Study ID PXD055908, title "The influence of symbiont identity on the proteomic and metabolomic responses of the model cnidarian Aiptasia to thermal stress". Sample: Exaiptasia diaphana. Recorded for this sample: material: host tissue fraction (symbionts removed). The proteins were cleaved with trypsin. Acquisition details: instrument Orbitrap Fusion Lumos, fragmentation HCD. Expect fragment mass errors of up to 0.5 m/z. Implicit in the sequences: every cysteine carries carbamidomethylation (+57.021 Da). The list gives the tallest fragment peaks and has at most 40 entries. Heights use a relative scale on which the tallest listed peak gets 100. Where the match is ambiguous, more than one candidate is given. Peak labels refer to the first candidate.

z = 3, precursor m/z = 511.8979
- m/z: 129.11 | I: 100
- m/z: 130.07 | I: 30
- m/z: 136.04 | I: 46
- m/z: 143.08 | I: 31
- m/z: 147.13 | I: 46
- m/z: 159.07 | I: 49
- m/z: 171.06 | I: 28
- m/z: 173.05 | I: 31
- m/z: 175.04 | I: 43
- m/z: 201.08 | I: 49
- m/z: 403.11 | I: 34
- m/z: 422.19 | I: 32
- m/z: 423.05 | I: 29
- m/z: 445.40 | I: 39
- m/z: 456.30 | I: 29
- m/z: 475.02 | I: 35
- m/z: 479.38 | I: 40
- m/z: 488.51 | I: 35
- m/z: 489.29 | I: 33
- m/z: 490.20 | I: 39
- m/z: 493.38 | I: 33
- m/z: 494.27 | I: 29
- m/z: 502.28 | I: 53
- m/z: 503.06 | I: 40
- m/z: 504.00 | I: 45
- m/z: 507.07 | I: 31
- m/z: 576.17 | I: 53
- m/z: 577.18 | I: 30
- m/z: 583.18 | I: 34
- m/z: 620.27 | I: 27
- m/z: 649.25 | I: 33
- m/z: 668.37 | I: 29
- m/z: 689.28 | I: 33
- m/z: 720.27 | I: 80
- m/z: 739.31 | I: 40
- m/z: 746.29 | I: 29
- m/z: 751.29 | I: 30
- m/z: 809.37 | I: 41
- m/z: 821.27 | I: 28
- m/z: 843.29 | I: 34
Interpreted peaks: {"175.04": "y1", "475.02": "y3", "576.17": "y4", "689.28": "y5", "746.29": "y6", "843.29": "y7", "422.19": "y7 2+", "479.38": "y8 2+", "159.07": "a2", "136.04": "imm. Y"}
Proposed peptides:
1. ADM(ox)ENNPGLTYHR	0.99
Mods: oxidation on M3 | Formula: C63H96N20O23S | Monoisotopic mass: 1532.6678 Da | Error: +2.7 ppm | Intensity explained: 25% | Cleavages seen: 7 of 12 | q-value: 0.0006 | Organism: Exaiptasia diaphana | Precursor neutral mass: 1532.672 Da | Residues the ladder does not order: A1-N5, Y11-H12